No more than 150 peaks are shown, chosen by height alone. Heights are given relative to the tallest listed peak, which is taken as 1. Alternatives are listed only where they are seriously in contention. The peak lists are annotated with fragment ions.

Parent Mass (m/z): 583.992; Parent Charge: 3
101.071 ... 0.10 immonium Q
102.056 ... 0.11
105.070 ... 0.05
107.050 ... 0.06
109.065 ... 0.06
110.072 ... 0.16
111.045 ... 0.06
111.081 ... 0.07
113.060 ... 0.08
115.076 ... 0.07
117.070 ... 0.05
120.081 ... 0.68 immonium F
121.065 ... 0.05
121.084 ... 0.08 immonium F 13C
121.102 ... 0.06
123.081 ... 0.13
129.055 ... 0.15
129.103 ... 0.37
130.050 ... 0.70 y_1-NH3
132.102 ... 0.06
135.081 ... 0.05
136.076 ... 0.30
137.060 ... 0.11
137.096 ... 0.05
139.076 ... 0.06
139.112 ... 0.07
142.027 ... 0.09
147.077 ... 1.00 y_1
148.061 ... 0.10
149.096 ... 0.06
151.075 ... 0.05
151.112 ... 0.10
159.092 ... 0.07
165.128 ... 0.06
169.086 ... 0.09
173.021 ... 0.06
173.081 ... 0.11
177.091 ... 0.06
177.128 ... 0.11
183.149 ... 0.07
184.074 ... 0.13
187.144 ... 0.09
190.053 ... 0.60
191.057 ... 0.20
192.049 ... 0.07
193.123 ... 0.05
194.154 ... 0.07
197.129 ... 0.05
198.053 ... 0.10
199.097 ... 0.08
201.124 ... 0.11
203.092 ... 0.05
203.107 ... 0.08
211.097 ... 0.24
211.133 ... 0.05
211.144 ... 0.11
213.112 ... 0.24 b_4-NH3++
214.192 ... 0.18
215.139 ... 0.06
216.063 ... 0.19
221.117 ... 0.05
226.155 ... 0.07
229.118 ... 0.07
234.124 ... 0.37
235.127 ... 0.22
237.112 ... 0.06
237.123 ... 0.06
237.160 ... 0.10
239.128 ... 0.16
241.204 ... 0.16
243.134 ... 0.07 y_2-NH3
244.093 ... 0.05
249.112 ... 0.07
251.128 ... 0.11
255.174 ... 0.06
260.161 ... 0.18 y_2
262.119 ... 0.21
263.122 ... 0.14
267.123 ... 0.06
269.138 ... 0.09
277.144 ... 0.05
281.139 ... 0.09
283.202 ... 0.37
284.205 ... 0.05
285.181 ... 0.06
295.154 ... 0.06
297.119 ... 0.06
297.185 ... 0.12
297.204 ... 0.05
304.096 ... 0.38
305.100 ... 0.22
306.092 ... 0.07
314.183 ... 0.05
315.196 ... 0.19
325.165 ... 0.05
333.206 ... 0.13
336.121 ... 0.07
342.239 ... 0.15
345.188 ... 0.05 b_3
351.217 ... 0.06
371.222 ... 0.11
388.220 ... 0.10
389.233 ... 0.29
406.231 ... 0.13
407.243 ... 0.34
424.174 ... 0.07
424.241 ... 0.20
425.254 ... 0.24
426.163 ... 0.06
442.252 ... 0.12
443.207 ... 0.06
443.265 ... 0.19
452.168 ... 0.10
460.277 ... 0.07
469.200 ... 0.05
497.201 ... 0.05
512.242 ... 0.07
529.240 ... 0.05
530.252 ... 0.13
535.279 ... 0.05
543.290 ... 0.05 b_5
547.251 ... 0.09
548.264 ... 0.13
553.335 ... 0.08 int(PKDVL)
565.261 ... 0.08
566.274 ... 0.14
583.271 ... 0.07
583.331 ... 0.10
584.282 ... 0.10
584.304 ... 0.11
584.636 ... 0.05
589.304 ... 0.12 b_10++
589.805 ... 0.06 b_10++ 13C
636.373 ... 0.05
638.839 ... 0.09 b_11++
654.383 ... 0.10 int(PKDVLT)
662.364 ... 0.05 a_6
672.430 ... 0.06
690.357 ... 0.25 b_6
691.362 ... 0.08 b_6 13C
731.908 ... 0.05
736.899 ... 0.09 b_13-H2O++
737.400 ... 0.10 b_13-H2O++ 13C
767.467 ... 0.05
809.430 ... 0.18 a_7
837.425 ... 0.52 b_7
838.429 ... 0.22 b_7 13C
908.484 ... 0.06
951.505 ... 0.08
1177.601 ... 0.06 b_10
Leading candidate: RTSPTFFPKDVLTLQ, good, 90%
Modified residues: none; Monoisotopic mass: 1748.9461 Da; Share of listed intensity explained: 27%; Backbone bonds with an ion: 8 of 14; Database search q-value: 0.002; From protein: Lysosomal alpha-glucosidase (Gaa, P70699); Protein positions: 154-168; Organism: Mus musculus; Precursor neutral mass: 1748.954 Da; Residues whose order the peaks leave open: R1-S3, P4-T5, P8-D10, L12-T13

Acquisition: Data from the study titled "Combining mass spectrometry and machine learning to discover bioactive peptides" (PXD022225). The sample is from Mus musculus. Experimental condition: material: brain; strain: C57BL/KS; genotype: Lepr db/+; health: lean control; time: age 15 weeks. These are peptides measured without any protease digest. Fragmentation technique: HCD.